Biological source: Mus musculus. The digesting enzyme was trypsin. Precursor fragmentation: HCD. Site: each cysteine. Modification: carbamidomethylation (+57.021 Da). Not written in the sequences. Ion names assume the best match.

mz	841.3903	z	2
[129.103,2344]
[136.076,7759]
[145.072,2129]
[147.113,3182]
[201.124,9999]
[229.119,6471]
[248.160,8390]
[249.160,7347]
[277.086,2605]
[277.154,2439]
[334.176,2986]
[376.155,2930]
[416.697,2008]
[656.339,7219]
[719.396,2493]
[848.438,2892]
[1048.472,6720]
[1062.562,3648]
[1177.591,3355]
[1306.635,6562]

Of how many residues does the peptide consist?
14 residues in total.

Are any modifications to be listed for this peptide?
Yes - oxidation on M3.

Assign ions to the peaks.
147.113 -> y1 | 248.160 -> y2 | 719.396 -> y6 | 848.438 -> y7 | 1062.562 -> y9 | 1177.591 -> y10 | 1306.635 -> y11 | 229.119 -> b2 | 376.155 -> b3 | 129.103 -> y1-H2O | 201.124 -> a2 | 277.086 -> int M[+15.9949]E

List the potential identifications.
DIM[+15.9949]EDTIEDKLDTK, 0.90

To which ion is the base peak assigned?
m/z 201.124 is a2: the first 2 residues (DI), charge 1+, minus CO.

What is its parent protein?
Syntaxin-binding protein 1 (Stxbp1, O08599), residues 484 to 497.

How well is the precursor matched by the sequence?
The calculated m/z is 841.3955, so the error is -6.2 ppm.